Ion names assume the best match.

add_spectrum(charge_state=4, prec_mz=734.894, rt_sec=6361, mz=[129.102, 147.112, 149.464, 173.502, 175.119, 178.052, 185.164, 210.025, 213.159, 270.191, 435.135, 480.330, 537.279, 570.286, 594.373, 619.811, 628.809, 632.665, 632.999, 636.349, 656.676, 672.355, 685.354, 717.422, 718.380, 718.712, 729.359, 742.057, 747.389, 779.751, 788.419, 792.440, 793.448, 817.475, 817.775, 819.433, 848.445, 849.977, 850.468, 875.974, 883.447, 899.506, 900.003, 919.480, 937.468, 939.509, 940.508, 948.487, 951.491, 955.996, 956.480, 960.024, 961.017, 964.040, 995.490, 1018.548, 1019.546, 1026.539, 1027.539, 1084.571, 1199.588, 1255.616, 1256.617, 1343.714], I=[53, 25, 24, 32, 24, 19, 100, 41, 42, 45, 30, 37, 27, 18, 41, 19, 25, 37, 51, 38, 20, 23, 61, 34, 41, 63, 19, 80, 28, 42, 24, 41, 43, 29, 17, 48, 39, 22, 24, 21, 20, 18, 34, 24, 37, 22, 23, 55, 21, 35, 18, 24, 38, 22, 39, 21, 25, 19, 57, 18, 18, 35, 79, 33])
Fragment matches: 129.102 = y1-H2O | 147.112 = y1 | 175.119 = b3-H2O++ | 270.191 = b2 | 480.330 = b4 | 570.286 = b9++ | 594.373 = b5 | 619.811 = b10++ | 672.355 = y12++ | 747.389 = y6 | 788.419 = b13-H2O++ | 848.445 = y7 | 849.977 = y15++ | 883.447 = b7 | 899.506 = y16++ | 900.003 = y16++ iso1 | 919.480 = y8 | 951.491 = b16-NH3++ | 960.024 = b16++ | 1018.548 = y9 | 1019.546 = y9 iso1 | 1343.714 = y12
Possible sequences: {"RIPINC[Carbamidomethyl]EQQVNLKPIDVATDEIKDK": 0.99}
Modified residues: carbamidomethylation on C6 | Formula: C126H214N36O42S | Calculated monoisotopic mass: 2935.5437 Da | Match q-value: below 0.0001 | Source protein: Dedicator of cytokinesis protein 11 (Dock11, A2AF47) | Location: 1901-1925 | Species: Mus musculus | Observed mass: 2935.547 Da | Order not fixed by the main ion series: R1-I2, P3-I4, C6-E7, N11-K13, P14-D16, D20-D24

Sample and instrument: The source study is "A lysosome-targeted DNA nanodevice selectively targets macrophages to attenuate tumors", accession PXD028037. The material is from Mus musculus. The peptides result from digestion with trypsin. Spectra were acquired by HCD fragmentation; the instrument was Orbitrap Fusion Lumos.